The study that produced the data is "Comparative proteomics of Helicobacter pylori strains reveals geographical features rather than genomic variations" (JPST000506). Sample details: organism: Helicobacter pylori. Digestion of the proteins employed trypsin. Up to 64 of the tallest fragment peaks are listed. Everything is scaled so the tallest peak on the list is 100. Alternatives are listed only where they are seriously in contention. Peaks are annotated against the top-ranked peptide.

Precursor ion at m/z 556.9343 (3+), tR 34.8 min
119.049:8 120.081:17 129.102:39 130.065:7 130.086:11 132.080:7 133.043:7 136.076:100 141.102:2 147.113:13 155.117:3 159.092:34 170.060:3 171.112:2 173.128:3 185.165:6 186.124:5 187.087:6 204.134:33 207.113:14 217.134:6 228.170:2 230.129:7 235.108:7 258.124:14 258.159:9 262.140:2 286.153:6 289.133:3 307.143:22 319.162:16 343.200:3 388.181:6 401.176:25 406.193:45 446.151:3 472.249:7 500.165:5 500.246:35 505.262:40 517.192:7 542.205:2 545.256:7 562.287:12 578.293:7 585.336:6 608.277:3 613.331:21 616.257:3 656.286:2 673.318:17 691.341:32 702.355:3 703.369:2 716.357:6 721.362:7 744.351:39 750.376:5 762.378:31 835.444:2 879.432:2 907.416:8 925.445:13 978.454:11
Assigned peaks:
147.113: y1
204.134: y2
319.162: y3
406.193: y4
505.262: y5
691.341: y6
762.378: y7
925.445: y8
228.170: b2
343.200: b3
545.256: b5
673.318: b6
744.351: b7
907.416: b8
978.454: b9
129.102: y1-H2O
130.086: y1-NH3
186.124: y2-H2O
388.181: y4-H2O
656.286: b6-NH3
716.357: a7
207.113: int AY-CO
230.129: int AW-CO
235.108: int AY
258.124: int AW
258.159: int WV-CO
286.153: int WV
446.151: int N(deam)SDQ
136.076: Imm-Y
159.092: Imm-W
Peptide candidates:
1. KVN(deam)SDQAYAWVSDGK [confident]
Modifications: deamidation on N3; Formula: C73H109N19O26; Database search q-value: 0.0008; Protein match: Chaperone protein HtpG (htpG, P56116); Location: 142-156; Precursor neutral mass: 1667.781 Da